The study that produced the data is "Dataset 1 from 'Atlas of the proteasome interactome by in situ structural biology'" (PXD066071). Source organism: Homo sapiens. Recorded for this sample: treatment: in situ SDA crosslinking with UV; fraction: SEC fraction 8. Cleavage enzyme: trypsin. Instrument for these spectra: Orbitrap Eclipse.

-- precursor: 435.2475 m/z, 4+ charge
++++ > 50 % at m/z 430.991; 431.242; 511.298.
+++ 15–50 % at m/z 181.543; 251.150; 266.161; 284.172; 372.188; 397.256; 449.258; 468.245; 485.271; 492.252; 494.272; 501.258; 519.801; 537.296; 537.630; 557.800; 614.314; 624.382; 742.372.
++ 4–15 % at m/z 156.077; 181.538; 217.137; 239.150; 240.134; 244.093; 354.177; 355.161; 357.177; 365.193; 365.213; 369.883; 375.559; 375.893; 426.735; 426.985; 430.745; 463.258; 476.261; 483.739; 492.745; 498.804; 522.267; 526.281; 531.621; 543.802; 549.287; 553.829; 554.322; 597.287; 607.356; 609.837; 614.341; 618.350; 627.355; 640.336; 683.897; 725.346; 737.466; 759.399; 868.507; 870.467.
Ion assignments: p-NH3(4+) iso1 = 431.242 | p-NH3(4+) = 430.991 | y4 = 511.298 | y2 = 284.172 | b9(2+) = 557.800 | y4-NH3 = 494.272 | y5 = 624.382 | y3 = 397.256 | b8(2+) = 501.258 | b5 = 614.314 | b3 = 372.188 | y2-H2O = 266.161 | b4 = 485.271 | b6 = 742.372 | int LH = 251.150 | y13(3+) iso1 = 537.630 | b8-H2O(2+) = 492.252 | b4-NH3 = 468.245 | y13(3+) = 537.296 | int NLH = 365.193 | y7 = 868.507 | b7-H2O(2+) = 426.735 | y6 = 737.466 | y9-NH3(2+) = 554.322 | y8(2+) = 498.804 | b9-NH3(2+) = 549.287 | b3-NH3 = 355.161 | y11(2+) = 683.897 | b5-NH3 = 597.287 | int NE = 244.093 | y10-H2O(2+) = 618.350 | b7 = 870.467 | y5-NH3 = 607.356 | b3-H2O = 354.177 | y9(3+) iso1 = 375.893 | b6-NH3 = 725.346 | b10(2+) = 614.341 | int NEL = 357.177 | y10(2+) = 627.355 | y9(3+) = 375.559 | b8-NH3(2+) = 492.745 | p-H2O(4+) = 430.745
Matches:
* KNELEQKMLLNLHK: near certain
Elemental formula: C76H132N22O22S
Matched intensity: 79%
Backbone bonds with an ion: 11 of 13
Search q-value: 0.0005
Source protein: 26S proteasome non-ATPase regulatory subunit 14 (PSMD14, O00487)
Organism: Homo sapiens
Observed mass: 1736.961 Da
Order not shown by the fragments: N2-E3, H13-K14